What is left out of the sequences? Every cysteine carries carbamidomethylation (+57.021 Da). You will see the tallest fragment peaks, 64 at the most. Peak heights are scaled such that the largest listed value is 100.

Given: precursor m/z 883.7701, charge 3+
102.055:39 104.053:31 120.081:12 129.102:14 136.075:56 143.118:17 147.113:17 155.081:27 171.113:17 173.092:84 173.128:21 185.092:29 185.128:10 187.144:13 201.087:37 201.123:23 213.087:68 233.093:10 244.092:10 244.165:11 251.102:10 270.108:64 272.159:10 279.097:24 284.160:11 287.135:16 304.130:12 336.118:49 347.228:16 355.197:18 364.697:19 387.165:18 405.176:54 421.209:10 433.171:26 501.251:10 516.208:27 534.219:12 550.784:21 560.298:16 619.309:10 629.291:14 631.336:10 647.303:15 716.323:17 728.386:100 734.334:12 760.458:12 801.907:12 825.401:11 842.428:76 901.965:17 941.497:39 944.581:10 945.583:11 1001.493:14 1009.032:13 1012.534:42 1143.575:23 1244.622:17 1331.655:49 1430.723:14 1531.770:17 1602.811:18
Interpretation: AEPDGYTLSIATVSTMAVNPACRPK
Confidence: 99%
Runners-up: nothing close
Modifications: only the fixed ones | Elemental formula: C113H185N31O38S2 | Calculated mass: 2648.2938 Da | Mass error: -2.0 ppm | Bond coverage: 17 of 24 | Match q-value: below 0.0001 | Source protein: Tripartite tricarboxylate transporter family receptor (L490_3873, A0ABR4RAC9) | Location: 85-109 | Measured neutral mass: 2648.288 Da | Order taken from the database: A1-E2, P3-Y6, T7-L8, S9-I10, C22-R23
Annotation:
147.113: y1
244.165: y2
560.298: y4
631.336: y5
728.386: y6
364.697: y6++
842.428: y7
941.497: y8
1012.534: y9
1143.575: y10
1244.622: y11
1331.655: y12
1430.723: y13
1531.770: y14
1602.811: y15
801.907: y15++
901.965: y17++
1009.032: y19++
201.087: b2
129.102: y1-H2O
825.401: y7-NH3
173.092: a2
143.118: internal AV-CO
171.113: internal AV
173.128: internal LS-CO
185.092: internal PD-CO
185.128: internal IA
201.123: internal LS
213.087: internal PD
233.093: internal TM
270.108: internal PDG
272.159: internal SIA
304.130: internal TMA
336.118: internal DGY
433.171: internal PDGY
534.219: internal PDGYT
647.303: internal PDGYTL
102.055: E immonium
104.053: M immonium
136.075: Y immonium

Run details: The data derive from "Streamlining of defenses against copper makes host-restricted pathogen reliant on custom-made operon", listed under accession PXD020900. The sample was taken from Bordetella bronchiseptica. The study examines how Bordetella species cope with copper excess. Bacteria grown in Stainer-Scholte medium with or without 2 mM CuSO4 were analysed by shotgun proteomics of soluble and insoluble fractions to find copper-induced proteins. Conditions of this sample: material: cells; medium: Stainer-Scholte medium. Digestion was done with trypsin. The instrument in this experiment was Q Exactive.